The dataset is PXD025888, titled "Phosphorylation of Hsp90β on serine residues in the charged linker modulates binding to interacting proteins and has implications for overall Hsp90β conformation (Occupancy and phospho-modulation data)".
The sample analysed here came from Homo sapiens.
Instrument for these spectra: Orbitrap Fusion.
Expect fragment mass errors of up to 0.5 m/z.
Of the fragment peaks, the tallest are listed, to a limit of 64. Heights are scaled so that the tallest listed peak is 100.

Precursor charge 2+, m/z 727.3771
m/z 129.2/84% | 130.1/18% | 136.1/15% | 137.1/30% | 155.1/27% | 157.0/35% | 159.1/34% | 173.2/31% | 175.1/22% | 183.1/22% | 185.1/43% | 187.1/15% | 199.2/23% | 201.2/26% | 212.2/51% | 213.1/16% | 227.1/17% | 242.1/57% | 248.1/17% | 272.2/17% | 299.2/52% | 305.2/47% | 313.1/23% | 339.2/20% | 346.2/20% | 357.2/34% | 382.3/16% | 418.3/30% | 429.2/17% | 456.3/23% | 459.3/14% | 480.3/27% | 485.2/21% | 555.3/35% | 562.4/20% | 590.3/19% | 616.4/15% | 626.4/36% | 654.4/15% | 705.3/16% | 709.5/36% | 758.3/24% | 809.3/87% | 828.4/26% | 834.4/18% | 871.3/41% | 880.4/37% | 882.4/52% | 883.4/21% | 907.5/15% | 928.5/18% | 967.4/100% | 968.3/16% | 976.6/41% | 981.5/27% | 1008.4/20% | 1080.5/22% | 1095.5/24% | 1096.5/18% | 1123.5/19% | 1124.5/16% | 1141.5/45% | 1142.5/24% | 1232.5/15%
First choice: AIQC[Carbamidomethyl]VNNVVVDGR[Label:13C(6)15N(4)]
Certainty: 99%
Also possible: -
Modifications: carbamidomethylation on C4 and a heavy SILAC label on R13
Chemical formula: C53[13C]6H102N16[15N]4O20S
Calculated monoisotopic mass: 1452.7383 Da
Precursor error: +0.9 ppm
Explained intensity: 27%
Protein's organism: Homo sapiens
Identified fragments: y2 242.1, y3 357.2, y4 456.3, y5 555.3, y6 654.4, y8 882.4, y9 981.5, y10 1141.5, b3 313.1, y3-18 339.2, y10-18 1123.5, b10-17 1080.5, a2 157.0, y1 or b2 185.1, y8 M+1 883.4, y10 M+1 1142.5